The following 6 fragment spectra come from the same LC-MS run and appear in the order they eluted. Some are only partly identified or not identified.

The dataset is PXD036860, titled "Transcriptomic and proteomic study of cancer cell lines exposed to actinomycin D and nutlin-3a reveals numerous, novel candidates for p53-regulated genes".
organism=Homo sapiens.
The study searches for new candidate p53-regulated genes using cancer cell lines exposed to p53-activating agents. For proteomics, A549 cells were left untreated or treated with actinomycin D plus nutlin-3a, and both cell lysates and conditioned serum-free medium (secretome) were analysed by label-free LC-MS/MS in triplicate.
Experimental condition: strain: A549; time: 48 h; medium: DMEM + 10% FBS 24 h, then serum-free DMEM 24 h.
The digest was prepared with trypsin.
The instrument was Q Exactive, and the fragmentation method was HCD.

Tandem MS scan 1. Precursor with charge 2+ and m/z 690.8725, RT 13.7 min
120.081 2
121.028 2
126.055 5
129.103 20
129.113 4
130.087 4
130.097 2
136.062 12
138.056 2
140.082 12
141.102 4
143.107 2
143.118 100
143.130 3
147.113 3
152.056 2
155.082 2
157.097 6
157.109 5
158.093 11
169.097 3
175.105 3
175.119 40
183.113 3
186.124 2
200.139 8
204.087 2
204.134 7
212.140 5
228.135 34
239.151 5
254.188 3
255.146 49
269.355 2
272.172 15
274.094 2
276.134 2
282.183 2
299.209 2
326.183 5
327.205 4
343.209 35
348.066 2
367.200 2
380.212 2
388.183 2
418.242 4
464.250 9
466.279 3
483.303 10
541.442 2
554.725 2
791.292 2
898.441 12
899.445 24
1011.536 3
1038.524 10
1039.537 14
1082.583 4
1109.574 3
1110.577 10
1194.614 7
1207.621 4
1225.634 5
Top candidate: [Carbamidomethyl]-LGVRPSQGGEAPR
Estimated confidence: 70%
Identified fragments: internal GV-CO = 129.103; imm(R) = 129.113; internal AP-CO = 141.102; a1 = 143.118; internal GV = 157.097; y1-H2O = 157.109; y1-NH3 = 158.093; internal AP = 169.097; y1 = 175.119; a2 = 200.139; b2 = 228.135; y2-NH3 = 255.146; y2 = 272.172; a3 = 299.209; y3-NH3 = 326.183; b3 = 327.205; y3 = 343.209; b4-NH3 = 466.279; b4 = 483.303; y9 = 898.441; b11 = 1109.574

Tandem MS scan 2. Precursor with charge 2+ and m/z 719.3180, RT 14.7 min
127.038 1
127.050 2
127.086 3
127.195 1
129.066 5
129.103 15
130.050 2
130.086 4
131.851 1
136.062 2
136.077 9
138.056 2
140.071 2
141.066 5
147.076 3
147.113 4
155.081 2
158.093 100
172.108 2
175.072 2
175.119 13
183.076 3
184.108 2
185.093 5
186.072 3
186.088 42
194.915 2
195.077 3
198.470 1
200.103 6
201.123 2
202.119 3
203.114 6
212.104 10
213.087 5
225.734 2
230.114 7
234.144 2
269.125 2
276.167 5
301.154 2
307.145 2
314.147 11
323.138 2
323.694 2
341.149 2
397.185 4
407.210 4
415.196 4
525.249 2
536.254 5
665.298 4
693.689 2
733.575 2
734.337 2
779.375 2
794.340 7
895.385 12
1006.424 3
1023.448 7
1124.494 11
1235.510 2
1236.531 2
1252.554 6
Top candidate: [Carbamidomethyl]-GAQTQTEEEMTR
Estimated confidence: 70%
Identified fragments: a2 = 158.093; internal AQ-CO = 172.108; y1 = 175.119; b2 = 186.088; internal AQ = 200.103; internal QT-CO = 202.119; internal QT-H2O = 212.104; internal QT = 230.114; y2 = 276.167; internal AQT = 301.154; b3 = 314.147; b4-H2O = 397.185; y3 = 407.210; b4 = 415.196; b5-H2O = 525.249; y4 = 536.254; y5 = 665.298; y6 = 794.340; y7 = 895.385; y8-NH3 = 1006.424; y8 = 1023.448; y9 = 1124.494; y10 = 1252.554

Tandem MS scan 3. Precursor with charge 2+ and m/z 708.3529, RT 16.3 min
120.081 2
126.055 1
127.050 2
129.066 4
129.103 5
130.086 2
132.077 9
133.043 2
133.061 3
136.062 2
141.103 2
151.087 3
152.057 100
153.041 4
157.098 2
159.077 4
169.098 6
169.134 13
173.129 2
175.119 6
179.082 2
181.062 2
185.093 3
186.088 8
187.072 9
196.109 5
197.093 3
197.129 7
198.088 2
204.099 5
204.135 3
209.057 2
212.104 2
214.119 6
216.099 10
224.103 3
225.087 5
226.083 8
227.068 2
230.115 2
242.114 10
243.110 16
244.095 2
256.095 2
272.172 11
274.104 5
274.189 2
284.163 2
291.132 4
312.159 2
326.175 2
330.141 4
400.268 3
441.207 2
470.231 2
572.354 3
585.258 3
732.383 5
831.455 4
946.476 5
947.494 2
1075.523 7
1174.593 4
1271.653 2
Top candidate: [Carbamidomethyl]-SPVEDVC[Carbamidomethyl]TAKPR
Estimated confidence: 85%
PTMs: carbamidomethylation on the N-terminus and carbamidomethylation on C7
Molecular formula: C58H98N18O21S
Monoisotopic mass: 1414.6875 Da
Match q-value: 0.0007
Stretches of unproven order: T8-A9
Identified fragments: imm(C(cam)) = 133.043; y1 = 175.119; a2 = 214.119; b2-H2O = 224.103; b2 = 242.114; y2 = 272.172; y3 = 400.268; b4 = 470.231; y5 = 572.354; b5 = 585.258; y6 = 732.383; y7 = 831.455; y8 = 946.476; y9 = 1075.523; y10 = 1174.593; y11 = 1271.653

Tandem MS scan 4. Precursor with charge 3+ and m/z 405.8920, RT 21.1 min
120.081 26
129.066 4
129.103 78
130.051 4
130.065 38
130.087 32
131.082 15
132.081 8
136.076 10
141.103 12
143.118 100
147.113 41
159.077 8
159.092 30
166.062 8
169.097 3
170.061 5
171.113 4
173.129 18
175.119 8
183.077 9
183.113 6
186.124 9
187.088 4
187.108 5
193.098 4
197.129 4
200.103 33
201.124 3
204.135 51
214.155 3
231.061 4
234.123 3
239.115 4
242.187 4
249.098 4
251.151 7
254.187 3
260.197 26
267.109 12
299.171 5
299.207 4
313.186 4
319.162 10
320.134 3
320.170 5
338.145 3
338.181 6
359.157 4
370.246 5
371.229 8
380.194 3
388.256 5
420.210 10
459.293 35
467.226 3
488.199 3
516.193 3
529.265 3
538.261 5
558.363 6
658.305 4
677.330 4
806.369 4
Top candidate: [Carbamidomethyl]-LKDDEVAQLK
Estimated confidence: 80%
Identified fragments: y1-H2O = 129.103; y1-NH3 = 130.087; b2-H2O++ = 141.103; a1 = 143.118; y1 = 147.113; b1 = 171.113; y2-H2O = 242.187; y2 = 260.197; internal VAQ = 299.171; b2 = 299.207; internal AQL = 313.186; internal KDD = 359.157; y3-H2O = 370.246; y3-NH3 = 371.229; y3 = 388.256; y4 = 459.293; internal KDDE = 488.199; b4 = 529.265; y5 = 558.363; b5 = 658.305

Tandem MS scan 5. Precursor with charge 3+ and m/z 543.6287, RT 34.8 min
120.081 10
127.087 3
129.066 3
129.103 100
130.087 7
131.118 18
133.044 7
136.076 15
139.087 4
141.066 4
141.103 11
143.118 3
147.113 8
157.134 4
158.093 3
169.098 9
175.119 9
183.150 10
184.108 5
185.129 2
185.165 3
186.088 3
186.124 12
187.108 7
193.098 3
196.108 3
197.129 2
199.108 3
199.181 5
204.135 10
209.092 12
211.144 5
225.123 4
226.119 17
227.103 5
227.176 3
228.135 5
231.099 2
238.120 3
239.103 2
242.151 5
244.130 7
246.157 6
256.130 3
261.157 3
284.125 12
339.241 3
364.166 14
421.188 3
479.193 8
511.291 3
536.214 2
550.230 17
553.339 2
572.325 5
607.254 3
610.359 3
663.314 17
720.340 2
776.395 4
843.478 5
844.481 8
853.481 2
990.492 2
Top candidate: unknown

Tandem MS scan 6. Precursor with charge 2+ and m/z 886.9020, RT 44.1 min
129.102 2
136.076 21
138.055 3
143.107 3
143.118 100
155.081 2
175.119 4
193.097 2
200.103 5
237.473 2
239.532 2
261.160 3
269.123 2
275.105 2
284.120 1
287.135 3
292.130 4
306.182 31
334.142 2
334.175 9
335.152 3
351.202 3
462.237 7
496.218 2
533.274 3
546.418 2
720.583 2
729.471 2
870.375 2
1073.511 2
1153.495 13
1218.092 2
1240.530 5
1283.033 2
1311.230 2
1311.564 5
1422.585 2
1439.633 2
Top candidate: [Carbamidomethyl]-LYQASPADSGEYVC[Carbamidomethyl]R
Estimated confidence: 70%
Identified fragments: imm(Y) = 136.076; a1 = 143.118; y1 = 175.119; internal QA = 200.103; internal QAS-H2O = 269.123; internal QAS = 287.135; internal YQ = 292.130; a2 = 306.182; b2 = 334.175; y2 = 335.152; b3 = 462.237; b4 = 533.274; y7 = 870.375; y10 = 1153.495; y11 = 1240.530; y12 = 1311.564; y13-NH3 = 1422.585; y13 = 1439.633